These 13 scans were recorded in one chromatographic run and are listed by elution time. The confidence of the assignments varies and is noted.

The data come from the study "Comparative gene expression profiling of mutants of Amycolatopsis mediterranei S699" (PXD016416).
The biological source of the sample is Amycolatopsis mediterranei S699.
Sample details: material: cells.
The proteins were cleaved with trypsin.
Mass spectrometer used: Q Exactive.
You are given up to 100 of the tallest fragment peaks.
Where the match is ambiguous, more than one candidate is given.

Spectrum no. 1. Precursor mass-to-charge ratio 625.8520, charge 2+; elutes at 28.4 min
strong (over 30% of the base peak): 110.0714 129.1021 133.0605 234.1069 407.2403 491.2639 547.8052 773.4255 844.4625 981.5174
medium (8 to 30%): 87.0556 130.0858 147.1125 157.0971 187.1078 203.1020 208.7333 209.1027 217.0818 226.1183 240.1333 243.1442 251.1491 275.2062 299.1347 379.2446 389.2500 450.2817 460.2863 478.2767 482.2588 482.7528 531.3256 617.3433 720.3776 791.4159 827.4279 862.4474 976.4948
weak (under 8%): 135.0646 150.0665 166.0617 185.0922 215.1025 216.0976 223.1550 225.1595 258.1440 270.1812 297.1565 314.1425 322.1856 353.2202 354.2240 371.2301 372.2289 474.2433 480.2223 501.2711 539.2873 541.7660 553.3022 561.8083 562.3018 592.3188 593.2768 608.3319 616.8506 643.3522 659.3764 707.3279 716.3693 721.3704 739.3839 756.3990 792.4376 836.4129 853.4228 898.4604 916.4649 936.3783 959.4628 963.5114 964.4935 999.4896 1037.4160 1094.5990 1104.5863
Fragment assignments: y1 147.11, y2 275.21, y3 389.25, y4 460.29, y5 531.33, y6 659.38, y7 773.43, y8 844.46, y9 981.52, y9²⁺ 491.26, y10 1094.60, y10²⁺ 547.81, b2 157.10, b3 270.18, b4 407.24, b5 478.28, b6 592.32, b7 720.38, b8 791.42, b9 862.45, b10 976.49, b11 1104.59, y1-NH3 130.09, y7-NH3 756.40, y8-NH3 827.43, y9-NH3 964.49, y9-NH3²⁺ 482.75, y10-NH3²⁺ 539.29, b10-NH3 959.46, a2 129.10, a4 379.24, a5 450.28, prec-H2O²⁺ 616.85, prec-NH3²⁺ 617.34, internal-HA 209.10, internal-IH-CO 223.16, internal-NK 243.14, internal-IH 251.15, internal-ANQ 314.14, internal-IHA 322.19, imm N 87.06, imm H 110.07
Best candidate: GVIHANQAANKK
Confidence in the match: 99%

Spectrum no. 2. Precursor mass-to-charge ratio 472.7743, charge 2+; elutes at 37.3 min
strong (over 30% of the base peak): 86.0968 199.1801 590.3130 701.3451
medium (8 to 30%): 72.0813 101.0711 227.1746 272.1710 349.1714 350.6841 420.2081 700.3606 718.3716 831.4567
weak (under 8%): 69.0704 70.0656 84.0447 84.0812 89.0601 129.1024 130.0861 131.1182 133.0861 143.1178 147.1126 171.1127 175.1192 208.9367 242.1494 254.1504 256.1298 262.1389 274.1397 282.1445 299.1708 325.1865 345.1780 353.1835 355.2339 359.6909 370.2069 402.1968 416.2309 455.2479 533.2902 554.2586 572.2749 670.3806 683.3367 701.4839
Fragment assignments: y1 147.11, y2 262.14, y3 349.17, y4 420.21, y5 533.29, y6 590.31, y7 718.37, y7²⁺ 359.69, y8 831.46, y8²⁺ 416.23, b2 227.17, b3 355.23, y1-H2O 129.10, y1-NH3 130.09, y4-H2O 402.20, y7-H2O 700.36, y7-NH3 701.35, y7-H2O²⁺ 350.68, a2 199.18, internal-GI-CO 143.12, internal-GI 171.11, internal-LQ 242.15, internal-LQG 299.17, internal-QGIA 370.21, imm Q-NH3 84.04, imm K-NH3 84.08, imm L/I 86.10, imm Q 101.07
Best candidate: ILQGIASDK
Confidence in the match: 99%

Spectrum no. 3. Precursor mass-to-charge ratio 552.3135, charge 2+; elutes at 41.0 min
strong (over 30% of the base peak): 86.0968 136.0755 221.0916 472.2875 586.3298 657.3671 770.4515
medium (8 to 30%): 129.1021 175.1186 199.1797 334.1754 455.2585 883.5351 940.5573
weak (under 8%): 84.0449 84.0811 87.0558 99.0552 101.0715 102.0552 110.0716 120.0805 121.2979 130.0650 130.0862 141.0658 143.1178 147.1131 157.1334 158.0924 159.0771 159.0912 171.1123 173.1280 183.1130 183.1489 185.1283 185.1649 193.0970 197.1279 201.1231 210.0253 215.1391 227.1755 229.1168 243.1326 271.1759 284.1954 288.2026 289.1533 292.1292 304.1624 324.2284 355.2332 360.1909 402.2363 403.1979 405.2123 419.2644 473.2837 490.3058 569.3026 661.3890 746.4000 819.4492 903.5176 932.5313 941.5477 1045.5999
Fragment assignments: y1 175.12, y2 288.20, y4 472.29, y5 586.33, y6 657.37, y7 770.45, y8 883.54, y9 940.56, b2 221.09, b3 334.18, y1-NH3 158.09, y2-NH3 271.18, y4-NH3 455.26, y5-NH3 569.30, a2 193.10, internal-GL-CO 143.12, internal-LA-CO 157.13, internal-GL 171.11, internal-SL-CO 173.13, internal-SL-H2O 183.11, internal-LA 185.13, internal-LL-CO 199.18, internal-SL 201.12, internal-LL 227.18, internal-GLL 284.20, internal-GLLA 355.23, imm L/I 86.10, imm N 87.06, imm Y 136.08
Best candidate: YGLLANPSLR
Confidence in the match: 99%

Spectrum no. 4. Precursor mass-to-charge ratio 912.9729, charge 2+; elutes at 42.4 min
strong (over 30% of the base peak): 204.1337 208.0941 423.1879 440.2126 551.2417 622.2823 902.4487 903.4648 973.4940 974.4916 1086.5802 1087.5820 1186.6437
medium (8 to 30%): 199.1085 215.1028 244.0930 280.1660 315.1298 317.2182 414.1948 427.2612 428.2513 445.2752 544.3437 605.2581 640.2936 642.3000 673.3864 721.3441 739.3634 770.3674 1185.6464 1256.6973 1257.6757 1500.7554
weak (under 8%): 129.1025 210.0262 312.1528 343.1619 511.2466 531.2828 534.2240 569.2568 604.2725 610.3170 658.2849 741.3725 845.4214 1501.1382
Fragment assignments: y2 204.13, y3 317.22, y4 445.28, y5 544.34, y6 673.39, y9 902.45, y10 973.49, y11 1086.58, y12 1185.65, y13 1256.70, b5 569.26, b6 640.29, b7 739.36, y1-H2O 129.10, y4-NH3 428.25, b4-H2O 423.19, b5-H2O 551.24, b6-H2O 622.28, b7-H2O 721.34, a2 199.11, internal-VD 215.10, internal-DQ 244.09, internal-PVD 312.15, internal-DQA 315.13, internal-VDQ 343.16, internal-VDQA 414.19, internal-PVDQ 440.21, internal-PVDQAV 610.32, y10+i 974.49
Best candidate: EPVDQAVLAGGDEVQIGK
Confidence in the match: 99%

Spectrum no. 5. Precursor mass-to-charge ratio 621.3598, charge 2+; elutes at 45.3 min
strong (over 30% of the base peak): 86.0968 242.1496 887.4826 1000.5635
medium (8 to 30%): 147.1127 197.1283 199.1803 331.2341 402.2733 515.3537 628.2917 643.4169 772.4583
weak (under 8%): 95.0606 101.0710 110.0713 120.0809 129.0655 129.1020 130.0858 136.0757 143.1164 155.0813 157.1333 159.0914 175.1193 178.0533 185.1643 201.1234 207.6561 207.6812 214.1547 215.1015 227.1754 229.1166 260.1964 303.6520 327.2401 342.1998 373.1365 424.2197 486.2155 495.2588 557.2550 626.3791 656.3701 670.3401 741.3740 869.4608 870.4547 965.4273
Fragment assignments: y1 147.11, y2 260.20, y3 331.23, y4 402.27, y5 515.35, y6 643.42, y7 772.46, y8 887.48, y9 1000.56, b2 129.07, b3 242.15, y1-H2O 129.10, y1-NH3 130.09, y6-NH3 626.38, y8-H2O 869.46, y8-NH3 870.45, a2 101.07, a3 214.15, internal-LI-CO 199.18, internal-ID-CO 201.12, internal-LI 227.18, internal-ID 229.12, internal-LID 342.20, internal-DEQ 373.14, internal-IDEQ 486.22, imm L/I 86.10
Best candidate: GALIDEQLAALK
Confidence in the match: 99%

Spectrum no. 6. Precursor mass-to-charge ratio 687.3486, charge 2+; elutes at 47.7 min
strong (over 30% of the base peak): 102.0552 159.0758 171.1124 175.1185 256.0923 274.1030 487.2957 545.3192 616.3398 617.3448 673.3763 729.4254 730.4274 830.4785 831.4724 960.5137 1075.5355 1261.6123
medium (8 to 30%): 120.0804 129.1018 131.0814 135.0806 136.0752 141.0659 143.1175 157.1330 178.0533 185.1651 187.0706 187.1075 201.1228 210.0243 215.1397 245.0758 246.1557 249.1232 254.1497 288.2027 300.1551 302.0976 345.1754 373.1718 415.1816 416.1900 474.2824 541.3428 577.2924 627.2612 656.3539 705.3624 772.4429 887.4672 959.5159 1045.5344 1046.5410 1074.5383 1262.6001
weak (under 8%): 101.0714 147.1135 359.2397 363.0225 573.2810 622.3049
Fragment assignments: y1 175.12, y2 246.16, y3 359.24, y5 487.30, y6 616.34, y7 729.43, y8 830.48, y9 959.52, y10 1074.54, b2 171.11, b3 300.16, b4 415.18, b6-H2O 627.26, a2 143.12, internal-GED 302.10, imm E 102.06
Best candidate: LGEDETLEGALAR
Confidence in the match: 99%

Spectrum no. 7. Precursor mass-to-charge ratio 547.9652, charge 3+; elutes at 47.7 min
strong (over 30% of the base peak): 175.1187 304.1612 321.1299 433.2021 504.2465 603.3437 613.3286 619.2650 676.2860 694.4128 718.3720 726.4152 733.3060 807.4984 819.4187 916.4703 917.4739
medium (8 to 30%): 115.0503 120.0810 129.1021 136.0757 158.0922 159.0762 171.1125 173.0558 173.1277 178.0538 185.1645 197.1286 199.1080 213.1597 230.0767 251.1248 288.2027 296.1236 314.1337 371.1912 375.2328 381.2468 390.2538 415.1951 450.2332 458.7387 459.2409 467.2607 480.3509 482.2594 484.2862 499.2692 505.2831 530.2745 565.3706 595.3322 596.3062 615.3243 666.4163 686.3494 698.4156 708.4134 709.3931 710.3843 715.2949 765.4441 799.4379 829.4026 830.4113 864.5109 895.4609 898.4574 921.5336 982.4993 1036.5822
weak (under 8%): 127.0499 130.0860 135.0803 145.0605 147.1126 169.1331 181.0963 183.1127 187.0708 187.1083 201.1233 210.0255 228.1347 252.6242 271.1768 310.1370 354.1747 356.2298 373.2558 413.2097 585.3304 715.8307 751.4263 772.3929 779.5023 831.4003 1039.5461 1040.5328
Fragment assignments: y1 175.12, y2 288.20, y3 375.23, y5 603.34, y6 718.37, y7 819.42, y8 916.47, y8²⁺ 458.74, b3 356.23, b4 484.29, b5 613.33, b6 726.42, b9 1039.55, y1-NH3 158.09, y2-NH3 271.18, y5-H2O 585.33, y8-H2O 898.46, b4-NH3 467.26, b5-NH3 596.31, b6-NH3 709.39, a6 698.42, internal-PTD-H2O 296.12, internal-PTD 314.13, internal-LQE 371.19, y8+i 917.47
Best candidate: KNLQELPTDVESLR
Confidence in the match: 99%

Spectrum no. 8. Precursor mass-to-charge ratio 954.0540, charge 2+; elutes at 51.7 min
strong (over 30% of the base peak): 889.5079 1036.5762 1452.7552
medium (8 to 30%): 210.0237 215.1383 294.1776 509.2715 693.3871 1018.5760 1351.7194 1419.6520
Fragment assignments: y2 294.18, y5 509.27, y7 693.39, y9 889.51, y10 1036.58, b9 1018.58, internal-LT 215.14
Best candidate: KLTITSQVFPVLAGSAFK
Confidence in the match: 90%

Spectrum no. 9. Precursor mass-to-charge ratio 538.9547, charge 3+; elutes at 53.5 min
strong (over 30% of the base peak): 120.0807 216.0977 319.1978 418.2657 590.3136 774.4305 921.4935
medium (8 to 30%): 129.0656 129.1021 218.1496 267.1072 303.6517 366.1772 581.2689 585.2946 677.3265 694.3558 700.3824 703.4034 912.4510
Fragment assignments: y2 218.15, y3 319.20, y4 418.27, y6 590.31, y7 703.40, y8 774.43, y9 921.49, y13²⁺ 700.38, b2 216.10, b5 581.27, b6 694.36, b8 912.45, y1-H2O 129.10, b6-NH3 677.33, internal-EH 267.11, internal-VEH 366.18, imm F 120.08
Best candidate: TNVEHIFAIGDVTAK
Confidence in the match: 99%

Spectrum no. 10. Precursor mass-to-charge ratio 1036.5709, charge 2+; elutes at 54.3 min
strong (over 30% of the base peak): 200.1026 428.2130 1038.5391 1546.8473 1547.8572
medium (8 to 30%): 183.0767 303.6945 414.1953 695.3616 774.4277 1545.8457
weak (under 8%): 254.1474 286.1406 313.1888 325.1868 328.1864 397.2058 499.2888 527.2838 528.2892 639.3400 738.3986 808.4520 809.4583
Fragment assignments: y3 397.21, y5 639.34, y6 738.40, y13 1545.85, b2 200.10, b3 313.19, b4 428.21, b5 527.28, b2-NH3 183.08, a5 499.29, internal-PVQ 325.19, internal-IDV 328.19
Best candidate: AQIDVPVQEQLIVELYSK
Confidence in the match: 90%

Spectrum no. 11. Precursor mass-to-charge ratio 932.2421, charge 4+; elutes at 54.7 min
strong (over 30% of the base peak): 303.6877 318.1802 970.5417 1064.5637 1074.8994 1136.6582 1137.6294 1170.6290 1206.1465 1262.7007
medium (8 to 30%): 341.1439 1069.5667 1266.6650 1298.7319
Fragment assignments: y20²⁺ 970.54, y24²⁺ 1170.63, y25²⁺ 1206.15, y26²⁺ 1262.70, y33³⁺ 1074.90, b3 318.18, internal-PEN 341.14
Best candidate: AFVADPENSAEALATLADVRPAGPHNVANALAAAALAR
Confidence in the match: 60%
Alternatives: none of these [40%]

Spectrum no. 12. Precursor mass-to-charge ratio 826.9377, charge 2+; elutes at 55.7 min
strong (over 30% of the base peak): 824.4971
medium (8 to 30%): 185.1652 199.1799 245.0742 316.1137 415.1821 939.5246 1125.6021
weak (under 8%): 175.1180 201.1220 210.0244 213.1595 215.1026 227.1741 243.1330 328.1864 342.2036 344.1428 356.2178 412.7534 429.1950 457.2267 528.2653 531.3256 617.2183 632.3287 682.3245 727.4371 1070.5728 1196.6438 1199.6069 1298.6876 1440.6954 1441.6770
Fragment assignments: y1 175.12, y5 531.33, y7 727.44, y8 824.50, y8²⁺ 412.75, y9 939.52, y10 1125.60, y11 1196.64, y13 1440.70, b2 213.16, b3 328.19, b4 457.23, b5 528.27, a2 185.17, internal-SL 201.12, internal-VD 215.10, internal-DE 245.07, internal-DEA 316.11, internal-VDE 344.14, internal-VDEA 415.18
Best candidate: IVDEAWDPPVSLGVR
Confidence in the match: 99%
Probably co-isolated: LLEVEELPVEGDLAK (2+, m/z 827.45): b2 227.17, b3 356.22, y10 1070.57, y11 1199.61, y12 1298.69

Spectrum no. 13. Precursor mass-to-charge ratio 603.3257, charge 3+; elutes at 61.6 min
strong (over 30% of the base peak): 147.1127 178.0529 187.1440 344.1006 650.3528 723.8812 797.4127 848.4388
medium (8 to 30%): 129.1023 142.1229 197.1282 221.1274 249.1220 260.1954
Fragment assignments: y1 147.11, y2 260.20, y12²⁺ 650.35, y13²⁺ 723.88, y14²⁺ 797.41, y1-H2O 129.10, b2-H2O 197.13, a2 187.14, internal-TF-CO 221.13, internal-TF 249.12
Best candidate: LTFFDGEVRPGETVLK
Confidence in the match: 90%